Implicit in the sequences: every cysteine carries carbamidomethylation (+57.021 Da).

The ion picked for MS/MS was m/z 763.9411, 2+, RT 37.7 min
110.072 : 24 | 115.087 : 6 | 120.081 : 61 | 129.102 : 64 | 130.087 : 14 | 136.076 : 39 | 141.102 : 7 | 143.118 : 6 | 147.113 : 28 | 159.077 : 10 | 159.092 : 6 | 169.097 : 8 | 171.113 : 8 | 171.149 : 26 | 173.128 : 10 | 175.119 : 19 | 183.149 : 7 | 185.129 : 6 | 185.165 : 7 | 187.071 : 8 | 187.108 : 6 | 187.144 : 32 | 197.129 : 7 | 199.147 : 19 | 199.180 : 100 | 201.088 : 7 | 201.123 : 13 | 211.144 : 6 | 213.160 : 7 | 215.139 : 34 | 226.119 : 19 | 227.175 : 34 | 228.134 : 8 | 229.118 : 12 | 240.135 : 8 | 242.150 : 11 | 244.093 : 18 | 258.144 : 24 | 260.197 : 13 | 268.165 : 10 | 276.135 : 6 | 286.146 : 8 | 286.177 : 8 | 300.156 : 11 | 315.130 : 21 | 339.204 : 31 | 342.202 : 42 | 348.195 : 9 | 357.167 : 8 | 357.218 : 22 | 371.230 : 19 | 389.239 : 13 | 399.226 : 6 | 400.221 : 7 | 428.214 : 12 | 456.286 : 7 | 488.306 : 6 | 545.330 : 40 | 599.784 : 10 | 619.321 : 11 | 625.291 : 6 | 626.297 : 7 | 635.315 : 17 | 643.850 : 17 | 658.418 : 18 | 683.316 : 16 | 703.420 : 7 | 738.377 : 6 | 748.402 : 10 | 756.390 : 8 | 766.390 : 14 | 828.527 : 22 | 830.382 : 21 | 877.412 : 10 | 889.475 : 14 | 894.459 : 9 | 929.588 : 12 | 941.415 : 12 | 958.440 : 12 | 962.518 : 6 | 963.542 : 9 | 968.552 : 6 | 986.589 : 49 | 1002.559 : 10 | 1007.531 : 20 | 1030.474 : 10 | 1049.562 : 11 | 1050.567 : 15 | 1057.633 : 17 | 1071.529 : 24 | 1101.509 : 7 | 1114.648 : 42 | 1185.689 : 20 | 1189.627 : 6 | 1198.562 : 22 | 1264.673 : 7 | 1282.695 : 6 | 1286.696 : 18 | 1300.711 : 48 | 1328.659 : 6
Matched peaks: y1 (147.113), y2 (260.197), y3 (389.239), y4 (488.306), y5 (545.330), y6 (658.418), y8 (828.527), y10 (986.589), y11 (1057.633), y12 (1114.648), y13 (1185.689), y14 (1300.711), b2 (227.175), b3 (342.202), b9 (756.390), y1-H2O (129.102), y1-NH3 (130.087), y3-H2O (371.230), y9-H2O^2 (456.286), y14-H2O (1282.695), b9-H2O (738.377), a2 (199.180), internal DAG (244.093), internal IDA (300.156), internal DAGA (315.130), internal IGVE (399.226)
Interpretation: IIDAGAGTGLIGVELK (secure)
Modified residues: none
Calculated mass: 1525.8716 Da
Backbone bonds with an ion: 13 of 15
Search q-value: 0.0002
Order not shown by the fragments: G7-T8

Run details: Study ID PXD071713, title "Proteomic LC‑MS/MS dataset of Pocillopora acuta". Species sampled: Pocillopora acuta. Conditions of this sample: material: whole larvae (pool of 10); time: stage 4 settler. The proteins were cleaved with trypsin. The spectra come from Q Exactive HF, and fragmentation was by HCD.